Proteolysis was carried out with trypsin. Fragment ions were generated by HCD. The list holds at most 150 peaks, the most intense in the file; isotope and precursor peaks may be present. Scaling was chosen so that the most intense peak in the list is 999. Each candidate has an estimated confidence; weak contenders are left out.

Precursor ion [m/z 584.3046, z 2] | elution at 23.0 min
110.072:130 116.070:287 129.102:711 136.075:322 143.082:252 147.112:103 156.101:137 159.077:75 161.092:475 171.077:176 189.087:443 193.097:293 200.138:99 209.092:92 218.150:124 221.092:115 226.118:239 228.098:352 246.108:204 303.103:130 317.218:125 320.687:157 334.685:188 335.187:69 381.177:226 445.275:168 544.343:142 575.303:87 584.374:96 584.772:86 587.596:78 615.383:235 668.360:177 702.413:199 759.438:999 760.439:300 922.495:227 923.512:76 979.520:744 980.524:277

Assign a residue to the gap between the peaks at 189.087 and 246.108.
The two peaks differ by 57.021; this matches glycine (G), residue mass 57.021.

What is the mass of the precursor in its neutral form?
M = (m/z − 1.00728) × 2 = 1166.595 Da.

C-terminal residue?
Lysine, symbol K.

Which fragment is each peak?
* 759.438 = y8
* 979.520 = y10
* 129.102 = y1-H2O
* 161.092 = a2
* 189.087 = b2
* 228.098 = b3-H2O
* 136.075 = imm. Y
* 760.439 = y8 13C
* 193.097 = internal-GY-CO
* 980.524 = y10 13C
* 615.383 = y6
* 922.495 = y9
* 246.108 = b3
* 702.413 = y7
* 171.077 = b2-H2O
* 445.275 = y4
* 544.343 = y5
* 317.218 = y3
* 218.150 = y2
* 221.092 = internal-GY
* 147.112 = y1
* 200.138 = y2-H2O
* 575.303 = precursor-H2O²⁺
* 159.077 = internal-TG

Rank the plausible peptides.
STGYGSAVQVAK (0.99)

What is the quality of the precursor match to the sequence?
The computed m/z is 584.3039; the error is therefore +1.3 ppm.